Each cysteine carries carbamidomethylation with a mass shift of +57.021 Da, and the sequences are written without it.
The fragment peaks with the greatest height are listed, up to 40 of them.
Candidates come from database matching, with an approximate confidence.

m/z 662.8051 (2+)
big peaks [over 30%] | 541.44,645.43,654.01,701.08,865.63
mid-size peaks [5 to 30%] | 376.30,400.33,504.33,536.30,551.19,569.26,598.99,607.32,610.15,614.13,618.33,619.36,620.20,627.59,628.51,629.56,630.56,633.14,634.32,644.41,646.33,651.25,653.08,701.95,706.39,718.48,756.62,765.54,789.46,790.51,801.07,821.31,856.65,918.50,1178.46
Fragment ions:
- 376.30: y3 +NDK
- 504.33: y4 +K
- 619.36: y5 +D
- 718.48: y6 +V
- 789.46: y7 +A
- 918.50: y8 +E
- 541.44: y9++ +Y
- 598.99: y10++ +D
- 536.30: b5
- 607.32: b6 +A
- 706.39: b7 +V
- 821.31: b8 +D
- 1178.46: b11 +KND
- 654.01: p-H2O++
- 620.20: y5 isotope
- 790.51: y7 isotope
Best match: GADYEAVDKNDK
Probability: 99%
Calculated mass: 1323.5943 Da; Precursor mass error: +1.0 ppm; Bonds covered: 9 of 11; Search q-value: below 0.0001; Stretches of unproven order: G1-A2, N10-D11

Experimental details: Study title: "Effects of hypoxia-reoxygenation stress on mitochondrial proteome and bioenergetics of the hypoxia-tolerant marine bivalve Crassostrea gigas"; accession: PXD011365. Sample: Magallana gigas. The sample: material: gill mitochondria; extract: phosphoprotein-enriched mitochondrial proteins. Digestion was done with trypsin. Fragment tolerance: 0.5 m/z.